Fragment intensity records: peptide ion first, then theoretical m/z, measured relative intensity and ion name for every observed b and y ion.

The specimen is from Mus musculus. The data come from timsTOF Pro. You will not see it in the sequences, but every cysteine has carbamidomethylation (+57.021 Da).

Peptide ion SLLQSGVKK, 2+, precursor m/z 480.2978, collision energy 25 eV
BEGIN PEAKS
> 314.2074 = 157 = b_3
> 374.2762 = 143 = y_3
> 431.2976 = 220 = y_4
> 442.2660 = 107 = b_4
> 518.3297 = 567 = y_5
> 529.2980 = 270 = b_5
> 586.3195 = 50 = b_6
> 646.3882 = 580 = y_6
> 685.3879 = 215 = b_7
> 759.4723 = 999 = y_7
> 813.4828 = 127 = b_8
> 872.5564 = 151 = y_8
END PEAKS

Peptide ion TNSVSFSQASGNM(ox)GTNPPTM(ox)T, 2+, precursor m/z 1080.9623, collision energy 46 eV
BEGIN PEAKS
> 303.1299 = 393 = b_3
> 402.1983 = 264 = b_4
> 465.2014 = 212 = y_4
> 489.2303 = 342 = b_5
> 562.2542 = 999 = y_5
> 636.2988 = 248 = b_6
> 676.2971 = 595 = y_6
> 723.3308 = 202 = b_7
> 777.3447 = 290 = y_7
> 834.3662 = 331 = y_8
> 851.3893 = 471 = b_8
> 922.4265 = 233 = b_9
> 981.4016 = 124 = y_9
> 1009.4585 = 186 = b_10
END PEAKS

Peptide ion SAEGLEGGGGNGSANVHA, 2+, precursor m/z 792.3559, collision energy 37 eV
BEGIN PEAKS
> 326.1823 = 698 = y_3
> 345.1405 = 944 = b_4
> 440.2252 = 739 = y_4
> 458.2245 = 780 = b_5
> 587.2672 = 630 = b_6
> 598.2944 = 452 = y_6
> 655.3158 = 657 = y_7
> 701.3101 = 643 = b_8
> 769.3588 = 999 = y_8
> 826.3802 = 712 = y_9
> 883.4017 = 561 = y_10
> 940.4232 = 520 = y_11
> 986.4174 = 301 = b_12
> 997.4446 = 397 = y_12
END PEAKS

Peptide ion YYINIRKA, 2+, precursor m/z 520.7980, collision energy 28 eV
BEGIN PEAKS
> 327.1339 = 180 = b_2
> 374.2510 = 237 = y_3
> 440.2180 = 52 = b_3
> 487.3351 = 200 = y_4
> 554.2609 = 114 = b_4
> 601.3780 = 835 = y_5
> 667.3450 = 78 = b_5
> 714.4621 = 999 = y_6
> 877.5254 = 232 = y_7
END PEAKS

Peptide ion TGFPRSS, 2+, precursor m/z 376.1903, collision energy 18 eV
BEGIN PEAKS
> 306.1448 = 394 = b_3
> 349.1830 = 179 = y_3
> 446.2358 = 967 = y_4
> 559.2987 = 283 = b_5
> 593.3042 = 505 = y_5
> 646.3307 = 190 = b_6
> 650.3256 = 999 = y_6
END PEAKS

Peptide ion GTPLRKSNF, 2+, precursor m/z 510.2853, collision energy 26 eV
BEGIN PEAKS
> 367.1612 = 172 = y_3
> 495.2562 = 339 = y_4
> 525.3143 = 180 = b_5
> 651.3573 = 352 = y_5
> 653.4093 = 150 = b_6
> 740.4413 = 139 = b_7
> 764.4413 = 284 = y_6
> 854.4843 = 317 = b_8
> 861.4941 = 999 = y_7
END PEAKS

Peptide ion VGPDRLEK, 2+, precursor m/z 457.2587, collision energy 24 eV
BEGIN PEAKS
> 369.1768 = 116 = b_4
> 389.2395 = 52 = y_3
> 525.2780 = 126 = b_5
> 545.3406 = 304 = y_4
> 638.3621 = 136 = b_6
> 660.3675 = 166 = y_5
> 757.4203 = 524 = y_6
> 767.4046 = 386 = b_7
> 814.4418 = 999 = y_7
END PEAKS

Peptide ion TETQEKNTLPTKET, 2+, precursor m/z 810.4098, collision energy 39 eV
BEGIN PEAKS
> 377.2031 = 778 = y_3
> 460.2038 = 89 = b_4
> 478.2508 = 207 = y_4
> 575.3035 = 999 = y_5
> 589.2464 = 482 = b_5
> 688.3876 = 315 = y_6
> 717.3414 = 162 = b_6
> 789.4352 = 113 = y_7
> 831.3843 = 305 = b_7
> 903.4782 = 256 = y_8
> 932.4319 = 123 = b_8
> 1031.5731 = 384 = y_9
> 1045.5160 = 379 = b_9
END PEAKS

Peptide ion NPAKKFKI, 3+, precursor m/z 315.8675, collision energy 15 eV
BEGIN PEAKS
> 332.2312 = 200 = y_5++
> 367.7498 = 294 = y_6++
> 407.2653 = 129 = y_3
> 407.7503 = 268 = b_7++
> 416.2762 = 999 = y_7++
> 535.3602 = 271 = y_4
> 663.4552 = 204 = y_5
> 734.4923 = 191 = y_6
END PEAKS

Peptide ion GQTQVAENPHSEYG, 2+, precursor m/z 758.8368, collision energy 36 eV
BEGIN PEAKS
> 415.1936 = 431 = b_4
> 514.2620 = 95 = b_5
> 585.2991 = 233 = b_6
> 592.2361 = 646 = y_5
> 689.2889 = 930 = y_6
> 714.3417 = 525 = b_7
> 803.3318 = 999 = y_7
> 828.3846 = 612 = b_8
> 932.3745 = 198 = y_8
> 1003.4116 = 758 = y_9
> 1102.4800 = 646 = y_10
END PEAKS

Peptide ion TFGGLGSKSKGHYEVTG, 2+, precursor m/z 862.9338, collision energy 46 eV
BEGIN PEAKS
> 306.1448 = 908 = b_3
> 363.1663 = 848 = b_4
> 476.2504 = 651 = b_5
> 533.2719 = 605 = b_6
> 568.2613 = 818 = y_5
> 620.3038 = 303 = b_7
> 705.3203 = 893 = y_6
> 748.3988 = 348 = b_8
> 762.3417 = 136 = y_7
> 835.4308 = 560 = b_9
> 963.5258 = 999 = b_10
> 977.4687 = 409 = y_9
END PEAKS

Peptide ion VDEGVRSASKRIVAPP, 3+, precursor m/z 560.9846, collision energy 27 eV
BEGIN PEAKS
> 407.7063 = 838 = b_8++
> 513.3087 = 956 = y_10++
> 699.3966 = 999 = b_13++
> 733.9255 = 451 = y_14++
> 734.9152 = 817 = b_14++
> 783.4415 = 849 = b_15++
> 791.4390 = 827 = y_15++
> 867.5411 = 655 = y_8
> 901.4374 = 526 = b_9
END PEAKS